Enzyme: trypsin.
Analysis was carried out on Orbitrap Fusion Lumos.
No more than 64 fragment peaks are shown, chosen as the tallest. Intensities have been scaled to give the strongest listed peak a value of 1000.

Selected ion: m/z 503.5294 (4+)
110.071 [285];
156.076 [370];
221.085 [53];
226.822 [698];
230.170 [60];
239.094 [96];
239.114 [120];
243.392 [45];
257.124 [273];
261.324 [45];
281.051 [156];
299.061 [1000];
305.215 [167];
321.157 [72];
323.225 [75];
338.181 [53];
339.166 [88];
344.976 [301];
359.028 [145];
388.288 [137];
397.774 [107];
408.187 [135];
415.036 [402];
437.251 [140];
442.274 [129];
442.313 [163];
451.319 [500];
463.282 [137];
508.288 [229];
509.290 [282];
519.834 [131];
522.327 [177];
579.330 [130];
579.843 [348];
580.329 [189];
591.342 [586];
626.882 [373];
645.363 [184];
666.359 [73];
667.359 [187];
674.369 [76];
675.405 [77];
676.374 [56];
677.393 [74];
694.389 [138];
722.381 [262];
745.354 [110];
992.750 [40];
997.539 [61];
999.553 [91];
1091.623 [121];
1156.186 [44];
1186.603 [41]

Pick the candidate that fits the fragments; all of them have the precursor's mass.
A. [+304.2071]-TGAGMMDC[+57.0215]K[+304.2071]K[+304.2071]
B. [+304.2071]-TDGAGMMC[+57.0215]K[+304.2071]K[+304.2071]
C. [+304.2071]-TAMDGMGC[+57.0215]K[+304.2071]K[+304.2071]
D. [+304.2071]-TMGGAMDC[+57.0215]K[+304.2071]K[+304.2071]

Best fit: A
Number of matched b and y ions: 8 for A, 3 for B, 3 for C and 6 for D.

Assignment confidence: near certain, 99%
Ion assignments: 305.215 [tag ion], 442.313 [y2(2+)], 451.319 [y1], 463.282 [b2], 522.327 [y3(2+)], 579.843 [y4(2+)], 591.342 [b4], 645.363 [y5(2+)], 694.389 [a5], 722.381 [b5]